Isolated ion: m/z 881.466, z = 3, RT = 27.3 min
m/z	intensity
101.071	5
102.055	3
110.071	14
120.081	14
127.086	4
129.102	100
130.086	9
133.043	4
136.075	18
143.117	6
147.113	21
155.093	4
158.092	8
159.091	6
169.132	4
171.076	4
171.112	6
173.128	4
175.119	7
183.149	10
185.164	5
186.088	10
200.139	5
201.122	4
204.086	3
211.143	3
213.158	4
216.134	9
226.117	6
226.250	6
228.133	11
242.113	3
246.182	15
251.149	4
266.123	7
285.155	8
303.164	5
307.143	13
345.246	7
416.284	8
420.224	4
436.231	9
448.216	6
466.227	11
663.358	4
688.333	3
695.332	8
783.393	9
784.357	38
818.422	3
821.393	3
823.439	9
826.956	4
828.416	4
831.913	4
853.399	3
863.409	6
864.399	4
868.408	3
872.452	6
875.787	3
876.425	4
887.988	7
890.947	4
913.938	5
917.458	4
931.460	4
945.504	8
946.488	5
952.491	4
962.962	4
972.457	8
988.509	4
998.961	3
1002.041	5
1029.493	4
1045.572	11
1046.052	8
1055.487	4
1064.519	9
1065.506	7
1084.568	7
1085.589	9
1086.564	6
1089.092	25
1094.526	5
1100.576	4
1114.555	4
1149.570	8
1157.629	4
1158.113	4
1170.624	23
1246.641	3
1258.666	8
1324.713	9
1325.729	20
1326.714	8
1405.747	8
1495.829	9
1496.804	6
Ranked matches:
#1 SSKYSSLDC[Carbamidomethyl]VLRPTEGYLAVAVVK, 99%
Modified residues: carbamidomethylation on C9
Calculated monoisotopic mass: 2641.3785 Da
Cleavages seen: 14 of 23
Observed mass: 2641.376 Da
Peak annotations: 102.055 E immonium | 129.102 y1-H2O | 130.086 y1-NH3 | 133.043 C(cam) immonium | 136.075 Y immonium | 147.113 y1 | 173.128 y3++ | 246.182 y2 | 285.155 b3-H2O | 303.164 b3 | 345.246 y3 | 416.284 y4 | 448.216 b4-H2O | 466.227 b4 | 823.439 y22+++ | 853.399 b15-H2O++ | 868.408 b8 | 875.787 prec-NH3+++ | 887.988 y16++ | 890.947 b16++ | 945.504 y17++ | 972.457 b17++ | 1002.041 y18++ | 1045.572 y19++ | 1064.519 b19++ | 1089.092 y20++ | 1149.570 b21++ | 1170.624 y21++

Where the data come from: Protease used: trypsin. Instrument for these spectra: Orbitrap Exploris 480.